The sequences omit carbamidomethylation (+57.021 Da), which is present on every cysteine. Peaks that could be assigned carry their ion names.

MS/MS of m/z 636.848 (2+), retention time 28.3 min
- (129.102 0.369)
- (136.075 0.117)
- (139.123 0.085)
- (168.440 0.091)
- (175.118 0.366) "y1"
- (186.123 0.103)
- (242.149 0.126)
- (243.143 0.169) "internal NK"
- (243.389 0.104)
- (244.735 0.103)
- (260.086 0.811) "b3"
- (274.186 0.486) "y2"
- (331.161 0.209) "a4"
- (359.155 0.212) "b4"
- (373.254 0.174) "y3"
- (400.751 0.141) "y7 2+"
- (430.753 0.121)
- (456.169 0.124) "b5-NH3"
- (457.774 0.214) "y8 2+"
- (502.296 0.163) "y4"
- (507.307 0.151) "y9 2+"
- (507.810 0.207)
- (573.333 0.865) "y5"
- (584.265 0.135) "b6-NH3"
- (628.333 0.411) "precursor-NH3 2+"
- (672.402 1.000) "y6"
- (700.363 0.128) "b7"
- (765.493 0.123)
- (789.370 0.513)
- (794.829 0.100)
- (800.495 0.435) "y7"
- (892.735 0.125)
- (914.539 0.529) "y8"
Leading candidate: SGDVNKVAEVVR (prob. 0.99)
Modifications: none
Elemental formula: C53H93N17O19
Bonds covered: 9 of 11
Organism: Mycolicibacterium smegmatis
Residues the ladder does not order: S1-D3

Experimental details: Sample organism: Mycolicibacterium smegmatis. FLAG pull-downs were used to find interaction partners of the essential transcription factor CarD and of ApeB in Mycobacterium smegmatis. Eluates from CarD-FLAG, ApeB-FLAG and untagged wild-type strains were analysed at exponential and stationary growth phase, one run each. Sample conditions: material: cells; genotype: CarD-FLAG; treatment: anhydrotetracycline induction; dose: 1 ng/mL anhydrotetracycline; time: stationary phase (24 h); medium: Middlebrook 7H9 with 0.2% glycerol and 0.05% Tween 80; extract: anti-FLAG immunoprecipitation eluate. Protein digestion was performed with trypsin. Instrument: Orbitrap Fusion Lumos (fragmentation by HCD).